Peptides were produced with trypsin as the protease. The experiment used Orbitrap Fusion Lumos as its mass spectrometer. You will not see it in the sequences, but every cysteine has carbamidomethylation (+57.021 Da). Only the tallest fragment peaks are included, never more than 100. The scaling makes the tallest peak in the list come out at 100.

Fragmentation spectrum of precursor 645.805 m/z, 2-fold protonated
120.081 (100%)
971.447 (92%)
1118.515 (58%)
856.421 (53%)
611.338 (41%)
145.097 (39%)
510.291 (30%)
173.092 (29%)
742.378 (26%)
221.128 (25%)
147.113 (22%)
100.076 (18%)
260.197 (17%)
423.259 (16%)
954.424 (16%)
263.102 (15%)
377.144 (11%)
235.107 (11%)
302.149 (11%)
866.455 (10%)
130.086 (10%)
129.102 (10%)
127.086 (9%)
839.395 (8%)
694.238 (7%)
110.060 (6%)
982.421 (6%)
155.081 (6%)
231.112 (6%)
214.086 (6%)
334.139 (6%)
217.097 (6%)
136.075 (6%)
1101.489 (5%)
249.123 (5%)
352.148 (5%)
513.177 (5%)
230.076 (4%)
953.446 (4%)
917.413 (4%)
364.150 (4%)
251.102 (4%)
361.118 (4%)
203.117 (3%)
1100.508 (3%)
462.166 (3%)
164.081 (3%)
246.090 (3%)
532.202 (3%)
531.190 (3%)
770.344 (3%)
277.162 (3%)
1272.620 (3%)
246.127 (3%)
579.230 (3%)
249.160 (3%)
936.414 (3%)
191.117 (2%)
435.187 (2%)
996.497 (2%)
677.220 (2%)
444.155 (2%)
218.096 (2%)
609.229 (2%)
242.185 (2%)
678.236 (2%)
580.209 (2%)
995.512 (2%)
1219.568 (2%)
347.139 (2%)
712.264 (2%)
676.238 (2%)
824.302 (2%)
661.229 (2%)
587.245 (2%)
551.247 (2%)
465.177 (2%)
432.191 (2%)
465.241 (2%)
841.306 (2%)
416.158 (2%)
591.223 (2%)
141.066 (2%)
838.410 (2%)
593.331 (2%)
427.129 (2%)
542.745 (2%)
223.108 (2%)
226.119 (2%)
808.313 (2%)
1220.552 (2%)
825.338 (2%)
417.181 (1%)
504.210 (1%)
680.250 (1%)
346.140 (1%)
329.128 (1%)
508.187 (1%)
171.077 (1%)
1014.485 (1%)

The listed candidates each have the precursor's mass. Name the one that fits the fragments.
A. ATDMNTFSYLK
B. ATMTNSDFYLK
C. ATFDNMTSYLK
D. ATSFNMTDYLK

Option C: ATFDNMTSYLK. Ion types: b and y; matched: 7 for A, 6 for B, 12 for C and 6 for D.

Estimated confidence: 99%
Marked peaks: 120.081: immonium F | 129.102: y1-H2O | 130.086: y1-NH3 | 136.075: immonium Y | 145.097: a2 | 147.113: y1 | 155.081: b2-H2O | 173.092: b2 | 218.096: internal-NM-CO | 221.128: internal-TF-CO | 223.108: internal-SY-CO | 230.076: internal-DN | 231.112: internal-TF-H2O | 235.107: internal-FD-CO | 242.185: y2-H2O | 246.090: internal-NM | 249.123: internal-TF | 251.102: internal-SY | 260.197: y2 | 263.102: internal-FD | 302.149: b3-H2O | 329.128: internal-NMT-H2O | 334.139: internal-TSY-H2O | 346.140: internal-TFD-H2O | 347.139: internal-NMT | 352.148: internal-TSY | 361.118: internal-DNM | 364.150: internal-TFD | 377.144: internal-FDN | 423.259: y3 | 435.187: b4 | 462.166: internal-DNMT | 508.187: internal-FDNM | 510.291: y4 | 532.202: b5-NH3 | 551.247: y9-NH3(2+) | 593.331: y5-H2O | 611.338: y5 | 742.378: y6 | 838.410: y7-H2O | 839.395: y7-NH3 | 856.421: y7 | 953.446: y8-H2O | 954.424: y8-NH3 | 971.447: y8 | 1100.508: y9-H2O | 1101.489: y9-NH3 | 1118.515: y9 | 1219.568: y10